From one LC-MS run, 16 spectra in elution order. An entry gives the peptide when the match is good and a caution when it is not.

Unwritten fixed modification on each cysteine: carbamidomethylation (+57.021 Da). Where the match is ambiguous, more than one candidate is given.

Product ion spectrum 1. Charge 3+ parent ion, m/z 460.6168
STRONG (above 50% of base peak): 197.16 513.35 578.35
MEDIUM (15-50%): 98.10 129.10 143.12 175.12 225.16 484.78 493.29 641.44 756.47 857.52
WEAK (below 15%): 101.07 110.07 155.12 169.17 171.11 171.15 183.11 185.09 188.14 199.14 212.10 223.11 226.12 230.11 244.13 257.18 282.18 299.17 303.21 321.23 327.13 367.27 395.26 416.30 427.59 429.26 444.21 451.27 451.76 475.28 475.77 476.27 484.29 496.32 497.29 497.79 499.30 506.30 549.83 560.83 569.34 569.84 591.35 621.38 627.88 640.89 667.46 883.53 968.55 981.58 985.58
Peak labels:
175.12 → y1 +R
303.21 → y2 +K
416.30 → y3 +L
513.35 → y4 +P
257.18 → y4(2+)
641.44 → y5 +K
321.23 → y5(2+)
756.47 → y6 +D
857.52 → y7 +T
429.26 → y7(2+)
985.58 → y8 +Q
493.29 → y8(2+)
549.83 → y9(2+) +L
578.35 → y10(2+) +G
627.88 → y11(2+) +V
225.16 → b2 +[+26.0157]-VV
282.18 → b3 +G
395.26 → b4 +L
496.32 → y4-NH3
968.55 → y8-NH3
484.29 → y8-H2O(2+)
484.78 → y8-NH3(2+)
569.34 → y10-H2O(2+)
569.84 → y10-NH3(2+)
506.30 → b5-NH3
98.10 → a1
197.16 → a2
367.27 → a4
143.12 → int. GL-CO
171.11 → int. GL
212.10 → int. QT-H2O
230.11 → int. QT
244.13 → int. DK
299.17 → int. GLQ
101.07 → imm(Q)
Peptide: [+26.0157]-VVGLQTDKPLKR (confidence 0.80)

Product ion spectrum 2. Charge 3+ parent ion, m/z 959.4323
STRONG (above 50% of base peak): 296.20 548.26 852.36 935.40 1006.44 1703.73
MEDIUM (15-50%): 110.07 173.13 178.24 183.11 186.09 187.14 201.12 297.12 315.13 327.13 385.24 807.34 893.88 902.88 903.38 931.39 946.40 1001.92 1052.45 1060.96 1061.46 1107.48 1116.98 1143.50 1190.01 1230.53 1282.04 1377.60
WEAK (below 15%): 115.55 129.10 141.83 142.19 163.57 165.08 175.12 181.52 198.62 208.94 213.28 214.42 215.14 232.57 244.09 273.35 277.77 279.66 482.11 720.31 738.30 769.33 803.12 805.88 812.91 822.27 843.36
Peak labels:
175.12 → y1 +R
548.26 → y5
720.31 → y7 +GD
807.34 → y8 +S
935.40 → y10 +GA
1006.44 → y11 +A
1143.50 → y12 +H
1230.53 → y13 +S
1377.60 → y14 +F
1703.73 → y17 +PN[+0.9840]N
852.36 → y17(2+)
1282.04 → y25(2+)
201.12 → b2 +VT
385.24 → b4 +IA
843.36 → y17-H2O(2+)
183.11 → b2-H2O
296.20 → b3-H2O
173.13 → a2
186.09 → int. AN
187.14 → int. TI-CO
215.14 → int. TI
244.09 → int. NE
297.12 → int. ANE-H2O
315.13 → int. ANE
327.13 → int. PN[+0.9840]N
110.07 → imm(H)
Peptide: VTIANEQMQSAPN[+0.9840]NFSHAGASGDCGVGR (confidence 0.45) / VTIANEQMQSAPNN[+0.9840]FSHAGASGDCGVGR (confidence 0.40)

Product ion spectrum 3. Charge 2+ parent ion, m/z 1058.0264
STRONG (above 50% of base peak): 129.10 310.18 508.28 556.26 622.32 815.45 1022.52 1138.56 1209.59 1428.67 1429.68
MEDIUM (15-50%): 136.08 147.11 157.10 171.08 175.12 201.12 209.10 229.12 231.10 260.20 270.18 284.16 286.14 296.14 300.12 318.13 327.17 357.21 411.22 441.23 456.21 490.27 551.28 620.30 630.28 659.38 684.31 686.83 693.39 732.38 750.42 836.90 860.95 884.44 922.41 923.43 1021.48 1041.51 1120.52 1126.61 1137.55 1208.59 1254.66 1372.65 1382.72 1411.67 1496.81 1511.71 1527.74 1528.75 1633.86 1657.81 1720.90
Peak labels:
147.11 → y1 +K
310.18 → y2 +Y
411.22 → y3 +T
508.28 → y4 +P
622.32 → y5 +N
750.42 → y6 +K
1022.52 → y9 +GNT
1137.55 → y10 +N[+0.9840]
1208.59 → y11 +A
1428.67 → y13 +GY
1527.74 → y14 +V
157.10 → b2 +GV
270.18 → b3 +L
357.21 → b4 +S
490.27 → y4-H2O
1120.52 → y10-NH3
129.10 → a2
286.14 → int. EVG
300.12 → int. STE-H2O
318.13 → int. STE
136.08 → imm(Y)
1138.56 → y10 13C
1209.59 → y11 13C
1429.68 → y13 13C
1528.75 → y14 13C
Peptide: GVLSTEVGYAN[+0.9840]GNTKNPTYK via the M+1 peak (confidence 0.90)
Modified residues: deamidation on N11 | Elemental formula: C92H144N24O33 | Bonds covered: 14 of 19

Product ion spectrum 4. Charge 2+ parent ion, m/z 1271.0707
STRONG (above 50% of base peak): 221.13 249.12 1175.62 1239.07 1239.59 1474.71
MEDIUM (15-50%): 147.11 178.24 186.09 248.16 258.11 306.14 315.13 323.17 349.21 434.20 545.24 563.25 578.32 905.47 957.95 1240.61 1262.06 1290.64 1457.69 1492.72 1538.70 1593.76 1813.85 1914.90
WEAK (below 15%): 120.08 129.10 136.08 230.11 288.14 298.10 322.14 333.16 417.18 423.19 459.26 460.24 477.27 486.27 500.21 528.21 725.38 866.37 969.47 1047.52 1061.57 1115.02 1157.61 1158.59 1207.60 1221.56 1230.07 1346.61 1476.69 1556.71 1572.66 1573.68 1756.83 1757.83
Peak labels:
147.11 → y1 +K
248.16 → y2 +T
349.21 → y3 +T
477.27 → y4 +Q
578.32 → y5 +T
725.38 → y6 +F
969.47 → y8 +PM[+15.9949]
1556.71 → y12
249.12 → b2 +TF
306.14 → b3 +G
434.20 → b4 +Q
563.25 → b5 +E
1572.66 → b13
129.10 → y1-H2O
459.26 → y4-H2O
460.24 → y4-NH3
905.47 → y8-CH4SO
1061.57 → y9-CH4SO
1175.62 → y10-CH4SO
1290.64 → y11-CH4SO
1492.72 → y12-CH4SO
1538.70 → y12-H2O
1593.76 → y13-CH4SO
1756.83 → y14-CH4SO
1813.85 → y15-CH4SO
1914.90 → y16-CH4SO
288.14 → b3-H2O
417.18 → b4-NH3
545.24 → b5-H2O
866.37 → b8-H2O
221.13 → a2
1239.07 → precursor-CH4SO(2+)
1262.06 → precursor-H2O(2+)
186.09 → int. GQ
230.11 → int. TQ
258.11 → int. QE
315.13 → int. GQE
322.14 → int. TGY
333.16 → int. FGQ
423.19 → int. TGYT
120.08 → imm(F)
136.08 → imm(Y)
1573.68 → b13 13C
1757.83 → y14-CH4SO 13C
Peptide: TFGQETGYTW[+15.9949]DNRPM[+15.9949]FTQTTK (confidence 0.65)

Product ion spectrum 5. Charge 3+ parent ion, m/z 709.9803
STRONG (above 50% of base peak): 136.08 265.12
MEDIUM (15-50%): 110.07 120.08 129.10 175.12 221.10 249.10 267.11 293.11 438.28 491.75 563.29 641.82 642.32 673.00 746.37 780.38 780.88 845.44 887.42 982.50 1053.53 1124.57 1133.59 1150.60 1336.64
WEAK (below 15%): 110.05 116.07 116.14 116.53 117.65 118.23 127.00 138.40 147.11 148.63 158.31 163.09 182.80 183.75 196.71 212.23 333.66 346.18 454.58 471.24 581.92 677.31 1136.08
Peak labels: none
Peptide: no peptide assigned

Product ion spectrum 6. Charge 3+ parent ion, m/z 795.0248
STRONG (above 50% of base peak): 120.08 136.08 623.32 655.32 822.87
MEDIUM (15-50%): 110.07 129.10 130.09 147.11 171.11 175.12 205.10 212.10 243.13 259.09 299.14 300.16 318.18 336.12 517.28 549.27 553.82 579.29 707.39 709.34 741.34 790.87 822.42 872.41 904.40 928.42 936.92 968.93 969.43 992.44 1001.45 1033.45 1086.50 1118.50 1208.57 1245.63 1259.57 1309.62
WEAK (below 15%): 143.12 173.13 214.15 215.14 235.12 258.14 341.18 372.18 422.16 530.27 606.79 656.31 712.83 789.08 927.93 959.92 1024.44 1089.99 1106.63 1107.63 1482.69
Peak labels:
175.12 → y1 +R
579.29 → y4 +LM[+31.9898]Q
707.39 → y5 +K
822.42 → y6 +D
549.27 → y8(2+) +KM[+15.9949]
606.79 → y9(2+) +D
1309.62 → y10 +P
655.32 → y10(2+)
712.83 → y11(2+) +D
741.34 → y12(2+) +G
822.87 → y13(2+) +Y
904.40 → y14(2+) +Y
968.93 → y15(2+) +E
1033.45 → y16(2+) +E
1089.99 → y17(2+) +L
1118.50 → y18(2+) +G
205.10 → b2 +FG
318.18 → b3 +L
517.28 → y8-CH4SO(2+)
1245.63 → y10-CH4SO
623.32 → y10-CH4SO(2+)
709.34 → y12-CH4SO(2+)
790.87 → y13-CH4SO(2+)
872.41 → y14-CH4SO(2+)
936.92 → y15-CH4SO(2+)
959.92 → y15-H2O(2+)
1001.45 → y16-CH4SO(2+)
1024.44 → y16-H2O(2+)
1086.50 → y18-CH4SO(2+)
143.12 → int. GL-CO
171.11 → int. GL
215.14 → int. LE-CO
243.13 → int. LE
259.09 → int. EE
300.16 → int. GLE
336.12 → int. YGD
341.18 → int. PDK
372.18 → int. LEE
422.16 → int. EEY
120.08 → imm(F)
136.08 → imm(Y)
969.43 → y15(2+) 13C
Peptide: FGLEEYYGDPDKM[+15.9949]DKLM[+31.9898]QR (confidence 0.85)
Modified residues: oxidation on M13 and dioxidation on M17 | Elemental formula: C103H155N25O36S2 | Precursor mass error: +0.7 ppm | Bonds covered: 15 of 18

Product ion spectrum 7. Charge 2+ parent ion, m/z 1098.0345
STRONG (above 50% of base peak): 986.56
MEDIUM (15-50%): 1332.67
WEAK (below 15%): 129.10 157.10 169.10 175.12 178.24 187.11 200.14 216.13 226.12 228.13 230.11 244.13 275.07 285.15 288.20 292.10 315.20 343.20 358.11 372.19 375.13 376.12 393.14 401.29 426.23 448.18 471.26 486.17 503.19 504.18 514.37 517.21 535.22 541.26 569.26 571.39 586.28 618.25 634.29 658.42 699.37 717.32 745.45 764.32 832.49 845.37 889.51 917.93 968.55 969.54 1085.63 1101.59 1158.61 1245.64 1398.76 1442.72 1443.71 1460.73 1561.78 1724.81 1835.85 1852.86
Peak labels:
175.12 → y1 +R
288.20 → y2 +I
401.29 → y3 +L
514.37 → y4 +I
571.39 → y5 +G
658.42 → y6 +S
745.45 → y7 +S
832.49 → y8 +S
889.51 → y9 +G
986.56 → y10 +P
1101.59 → y11 +D
1158.61 → y12 +G
1245.64 → y13 +S
1332.67 → y14 +S
1460.73 → y15 +Q
1561.78 → y16 +T
1724.81 → y17 +M[+31.9898]
1852.86 → y18 +Q
187.11 → b2 +VS
244.13 → b3 +G
343.20 → b4 +V
471.26 → b5 +Q
634.29 → b6 +M[+31.9898]
968.55 → y10-H2O
969.54 → y10-NH3
1442.72 → y15-H2O
1443.71 → y15-NH3
1835.85 → y18-NH3
917.93 → y18-H2O(2+)
169.10 → b2-H2O
226.12 → b3-H2O
717.32 → b7-H2O
845.37 → b8-H2O
216.13 → a3
315.20 → a4
129.10 → int. GV-CO
157.10 → int. GV
200.14 → int. VQ-CO
228.13 → int. VQ
230.11 → int. TQ
285.15 → int. GVQ
292.10 → int. QM[+31.9898]
372.19 → int. SGVQ
375.13 → int. QM[+31.9898]T-H2O
393.14 → int. QM[+31.9898]T
448.18 → int. GVQM[+31.9898]
Peptide: VSGVQM[+31.9898]TQSSGDPGSSSGILIR (confidence 0.90)
Modified residues: dioxidation on M6 | Elemental formula: C88H151N27O36S | Precursor mass error: +0.4 ppm | Bonds covered: 20 of 21

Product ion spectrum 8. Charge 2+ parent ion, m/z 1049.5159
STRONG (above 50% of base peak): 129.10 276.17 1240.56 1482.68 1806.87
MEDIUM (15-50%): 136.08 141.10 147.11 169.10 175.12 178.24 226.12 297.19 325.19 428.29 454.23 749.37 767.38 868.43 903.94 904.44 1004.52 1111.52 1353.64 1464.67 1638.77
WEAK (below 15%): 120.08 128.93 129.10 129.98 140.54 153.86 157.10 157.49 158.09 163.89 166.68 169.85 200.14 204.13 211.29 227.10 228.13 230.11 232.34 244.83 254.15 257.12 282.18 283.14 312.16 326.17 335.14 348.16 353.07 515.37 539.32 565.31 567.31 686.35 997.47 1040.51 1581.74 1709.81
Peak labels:
175.12 → y1 +R
565.31 → y4 +LNY
767.38 → y5 +W[+15.9949]
868.43 → y6 +T
997.47 → y7 +E
1111.52 → y8 +N
1240.56 → y9 +E
1353.64 → y10 +I
1482.68 → y11 +E
1581.74 → y12 +V
1638.77 → y13 +G
1709.81 → y14 +A
1806.87 → y15 +P
903.94 → y15(2+)
158.09 → y1-NH3
1464.67 → y11-H2O
1040.51 → precursor-H2O(2+)
129.10 → int. GV-CO
141.10 → int. PA-CO
157.10 → int. GV
169.10 → int. PA
200.14 → int. LN-CO
226.12 → int. PAG
228.13 → int. LN
297.19 → int. KPA
325.19 → int. PAGV
454.23 → int. PAGVE
567.31 → int. PAGVEI
136.08 → imm(Y)
904.44 → y15(2+) 13C
Peptide: YKPAGVEIENETW[+15.9949]LNYR (confidence 0.90)
Modified residues: oxidation on W13 | Elemental formula: C95H140N24O30 | Precursor mass error: +0.3 ppm | Bonds covered: 13 of 16

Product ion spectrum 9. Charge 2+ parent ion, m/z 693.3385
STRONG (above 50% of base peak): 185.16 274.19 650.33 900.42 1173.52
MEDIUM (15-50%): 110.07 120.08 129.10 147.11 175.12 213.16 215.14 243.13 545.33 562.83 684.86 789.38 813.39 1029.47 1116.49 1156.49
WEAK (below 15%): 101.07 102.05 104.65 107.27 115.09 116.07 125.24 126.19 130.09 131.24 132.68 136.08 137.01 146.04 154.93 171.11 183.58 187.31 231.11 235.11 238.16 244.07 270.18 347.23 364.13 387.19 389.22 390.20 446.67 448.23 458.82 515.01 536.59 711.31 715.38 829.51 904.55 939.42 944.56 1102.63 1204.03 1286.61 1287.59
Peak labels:
175.12 → y1 +R
274.19 → y2 +V
389.22 → y3 +D
650.33 → y6 +GGF
813.39 → y7 +Y
900.42 → y8 +S
1029.47 → y9 +E
1116.49 → y10 +S
1173.52 → y11 +G
1286.61 → y12 +L
213.16 → b2 +VL
270.18 → b3 +G
1156.49 → y11-NH3
185.16 → a2
171.11 → int. LG
387.19 → int. LGSE
102.05 → imm(E)
120.08 → imm(F)
136.08 → imm(Y)
Peptide: VLGSESYGGFDVR (confidence 0.99)
Modified residues: none | Elemental formula: C61H92N16O21 | Precursor mass error: +0.1 ppm | Bonds covered: 10 of 12

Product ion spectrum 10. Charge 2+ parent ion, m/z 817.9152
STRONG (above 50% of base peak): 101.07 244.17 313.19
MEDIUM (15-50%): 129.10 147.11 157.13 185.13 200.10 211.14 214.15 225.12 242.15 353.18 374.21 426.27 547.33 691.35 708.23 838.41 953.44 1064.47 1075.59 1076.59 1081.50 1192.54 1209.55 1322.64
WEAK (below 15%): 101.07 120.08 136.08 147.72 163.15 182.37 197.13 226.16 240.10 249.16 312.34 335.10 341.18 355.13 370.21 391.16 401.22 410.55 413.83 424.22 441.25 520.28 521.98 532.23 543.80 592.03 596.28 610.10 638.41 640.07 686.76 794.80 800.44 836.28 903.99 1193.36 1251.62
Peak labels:
147.11 → y1 +K
244.17 → y2 +P
520.28 → y4 +M[+31.9898]L
691.35 → y6 +GN
838.41 → y7 +F
953.44 → y8 +D
1081.50 → y9 +Q
1209.55 → y10 +Q
1322.64 → y11 +L
185.13 → b2 +LA
313.19 → b3 +Q
426.27 → b4 +L
129.10 → y1-H2O
226.16 → y2-H2O
1064.47 → y9-NH3
1192.54 → y10-NH3
596.28 → y10-H2O(2+)
157.13 → a2
200.10 → int. AQ
211.14 → int. LP
214.15 → int. QL-CO
242.15 → int. QL
335.10 → int. GNM[+31.9898]
370.21 → int. QLQ
391.16 → int. QDF
441.25 → int. AQLQ
101.07 → imm(Q)
120.08 → imm(F)
Peptide: LAQLQQDFGNM[+31.9898]LPK (confidence 0.90)
Modified residues: dioxidation on M11 | Elemental formula: C71H115N19O23S | Precursor mass error: +1.5 ppm | Bonds covered: 10 of 13

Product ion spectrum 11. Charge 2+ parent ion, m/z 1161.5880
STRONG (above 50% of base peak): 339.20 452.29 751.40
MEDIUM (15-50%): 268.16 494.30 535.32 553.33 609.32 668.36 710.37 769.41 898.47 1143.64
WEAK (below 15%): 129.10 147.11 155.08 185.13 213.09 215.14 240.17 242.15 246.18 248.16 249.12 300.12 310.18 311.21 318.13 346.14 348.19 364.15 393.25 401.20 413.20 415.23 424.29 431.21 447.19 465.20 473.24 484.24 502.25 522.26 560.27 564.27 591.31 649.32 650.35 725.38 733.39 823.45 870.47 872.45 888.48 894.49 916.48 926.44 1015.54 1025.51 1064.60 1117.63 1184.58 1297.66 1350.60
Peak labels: none
Peptide: none found

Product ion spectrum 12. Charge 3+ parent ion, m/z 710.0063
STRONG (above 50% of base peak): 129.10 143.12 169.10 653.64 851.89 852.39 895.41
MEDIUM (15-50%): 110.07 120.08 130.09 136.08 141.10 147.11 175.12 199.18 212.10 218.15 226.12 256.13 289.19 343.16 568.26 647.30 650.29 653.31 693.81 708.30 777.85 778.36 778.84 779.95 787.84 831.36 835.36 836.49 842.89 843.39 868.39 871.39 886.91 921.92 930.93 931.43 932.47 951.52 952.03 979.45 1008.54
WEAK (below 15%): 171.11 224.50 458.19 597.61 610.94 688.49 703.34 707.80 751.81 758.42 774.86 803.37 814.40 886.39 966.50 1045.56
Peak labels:
147.11 → y1 +K
218.15 → y2 +A
289.19 → y3 +A
774.86 → y15(2+)
803.37 → y16(2+) +G
851.89 → y17(2+) +P
895.41 → y18(2+) +S
930.93 → y19(2+) +A
979.45 → y20(2+) +P
653.31 → y20(3+)
171.11 → b2 +GL
129.10 → y1-H2O
130.09 → y1-NH3
842.89 → y17-H2O(2+)
843.39 → y17-NH3(2+)
921.92 → y19-H2O(2+)
143.12 → a2
226.12 → int. PGA
256.13 → int. PAS
120.08 → imm(F)
653.64 → y20(3+) 13C
852.39 → y17(2+) 13C
931.43 → y19(2+) 13C
Peptide: GLPASPGAASGQIVFFADDAAK, carrying a calcium ion in place of two protons (+37.947 Da) at an undetermined site (confidence 0.40)

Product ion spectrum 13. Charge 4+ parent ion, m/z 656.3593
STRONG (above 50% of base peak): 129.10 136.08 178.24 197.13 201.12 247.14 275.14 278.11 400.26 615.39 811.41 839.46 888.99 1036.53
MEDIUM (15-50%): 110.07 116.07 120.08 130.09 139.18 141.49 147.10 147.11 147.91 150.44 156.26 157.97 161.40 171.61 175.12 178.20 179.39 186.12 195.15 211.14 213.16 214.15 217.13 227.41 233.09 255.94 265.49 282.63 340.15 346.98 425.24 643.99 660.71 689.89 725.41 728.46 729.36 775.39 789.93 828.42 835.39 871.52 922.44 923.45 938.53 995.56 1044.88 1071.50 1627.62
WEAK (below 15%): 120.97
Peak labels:
147.11 → y1 +K
400.26 → y4 +PGV
615.39 → y6 +SK
728.46 → y7 +L
871.52 → y8 +E[+14.0157]
689.89 → y13(2+)
725.41 → y14(2+) +A
789.93 → y15(2+) +E
839.46 → y16(2+) +V
888.99 → y17(2+) +V
938.53 → y18(2+) +V
995.56 → y19(2+) +N
129.10 → y1-H2O
130.09 → y1-NH3
340.15 → b3-NH3
729.36 → b6-H2O
828.42 → b7-H2O
775.39 → b14-H2O(2+)
811.41 → b15-NH3(2+)
214.15 → a2
201.12 → int. LS
278.11 → int. YN
110.07 → imm(H)
136.08 → imm(Y)
Peptide: QLDIYNVVVEAHDAALE[+14.0157]LSKPGVK (confidence 0.90)
Modified residues: methylation on E17 | Elemental formula: C118H192N30O37 | Precursor mass error: +0.6 ppm | Bonds covered: 12 of 23

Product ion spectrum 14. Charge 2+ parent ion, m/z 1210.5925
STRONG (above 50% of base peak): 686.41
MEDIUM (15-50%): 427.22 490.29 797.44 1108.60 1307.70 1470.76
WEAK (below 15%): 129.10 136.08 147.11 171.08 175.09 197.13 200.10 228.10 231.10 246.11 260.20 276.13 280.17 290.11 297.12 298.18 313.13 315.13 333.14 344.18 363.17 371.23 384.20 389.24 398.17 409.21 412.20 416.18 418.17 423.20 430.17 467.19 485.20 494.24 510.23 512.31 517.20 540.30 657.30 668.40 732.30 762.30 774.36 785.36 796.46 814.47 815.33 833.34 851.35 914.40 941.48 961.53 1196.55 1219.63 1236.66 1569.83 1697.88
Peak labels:
147.11 → y1 +K
260.20 → y2 +I
389.24 → y3 +E
490.29 → y4 +T
686.41 → y6 +PV
814.47 → y7 +Q
961.53 → y8 +F
1108.60 → y9 +F
1236.66 → y10 +Q
1307.70 → y11 +A
1470.76 → y12 +Y
1569.83 → y13 +V
1697.88 → y15 +GA
333.14 → b4
851.35 → b9
129.10 → y1-H2O
371.23 → y3-H2O
668.40 → y6-H2O
796.46 → y7-H2O
797.44 → y7-NH3
1219.63 → y10-NH3
941.48 → y16-H2O(2+)
171.08 → b2-H2O
315.13 → b4-H2O
416.18 → b5-H2O
762.30 → b8-H2O
833.34 → b9-H2O
197.13 → int. PV
200.10 → int. AQ
228.10 → int. SGT-H2O
231.10 → int. TE
246.11 → int. SGT
276.13 → int. QF
280.17 → int. PVT-H2O
290.11 → int. SW[+15.9949]
298.18 → int. PVT
344.18 → int. TEI
363.17 → int. YAQ
418.17 → int. SW[+15.9949]GA
423.20 → int. QFF
427.22 → int. PVTE
494.24 → int. AQFF
510.23 → int. YAQF
540.30 → int. PVTEI
136.08 → imm(Y)
Peptide: TSSGTSW[+15.9949]GAVYAQFFQPVTEIK (confidence 0.70)

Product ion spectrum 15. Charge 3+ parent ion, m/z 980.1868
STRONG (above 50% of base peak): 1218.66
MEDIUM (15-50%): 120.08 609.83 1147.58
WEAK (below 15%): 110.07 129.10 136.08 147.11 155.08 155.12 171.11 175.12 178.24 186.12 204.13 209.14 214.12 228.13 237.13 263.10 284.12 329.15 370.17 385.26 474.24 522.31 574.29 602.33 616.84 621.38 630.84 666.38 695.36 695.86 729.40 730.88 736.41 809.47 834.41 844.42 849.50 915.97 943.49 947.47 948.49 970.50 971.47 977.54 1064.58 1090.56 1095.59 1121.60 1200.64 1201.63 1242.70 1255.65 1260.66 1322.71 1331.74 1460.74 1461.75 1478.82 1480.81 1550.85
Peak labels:
175.12 → y1 +R
385.26 → y3 +PI
522.31 → y4 +H
621.38 → y5 +V
736.41 → y6 +D
849.50 → y7 +I
977.54 → y8 +Q
1064.58 → y9 +S
1121.60 → y10 +G
1218.66 → y11 +P
609.83 → y11(2+)
1331.74 → y12 +L
666.38 → y12(2+)
1478.82 → y13 +F
729.40 → b7
844.42 → b8 +D
943.49 → b9 +V
1090.56 → b10 +F
1147.58 → b11 +G
574.29 → b11(2+)
1260.66 → b12 +I
630.84 → b12(2+)
695.36 → b13(2+) +E
1460.74 → b14 +A
730.88 → b14(2+)
1200.64 → y11-H2O
1201.63 → y11-NH3
155.08 → int. PG
171.11 → int. GI
186.12 → int. KG
209.14 → int. VH-CO
237.13 → int. VH
370.17 → int. PGSQ
110.07 → imm(H)
120.08 → imm(F)
695.86 → b13(2+) 13C
1461.75 → b14 13C
Peptide: [+42.0106]-TKGGMIVDVFGIEAFLPGSQIDVHPIR (confidence 0.70)

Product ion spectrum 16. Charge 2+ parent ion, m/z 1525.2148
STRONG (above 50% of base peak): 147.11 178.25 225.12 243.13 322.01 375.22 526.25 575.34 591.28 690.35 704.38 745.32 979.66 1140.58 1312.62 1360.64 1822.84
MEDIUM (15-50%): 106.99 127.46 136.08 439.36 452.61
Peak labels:
147.11 → y1 +K
375.22 → y3 +VE
575.34 → y5 +SI
704.38 → y6 +E
1140.58 → y10
1822.84 → y17
243.13 → b2 +[+42.0106]-LS
591.28 → b5 +YGQ
690.35 → b6 +V
225.12 → b2-H2O
136.08 → imm(Y)
Peptide: [+42.0106]-LSYGQVGGYM[+15.9949]IGGFNSGYYTTAESIVEK (confidence 0.40)

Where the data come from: Sample origin: Prevotella intermedia ATCC 25611 = DSM 20706. The sample: strain: ATCC 25611; medium: brain-heart infusion and tryptic soy broth with hemin, vitamin K and cysteine; time: 24 h growth. Protease for the digest: trypsin. What were the spectra measured on? Orbitrap Fusion Lumos.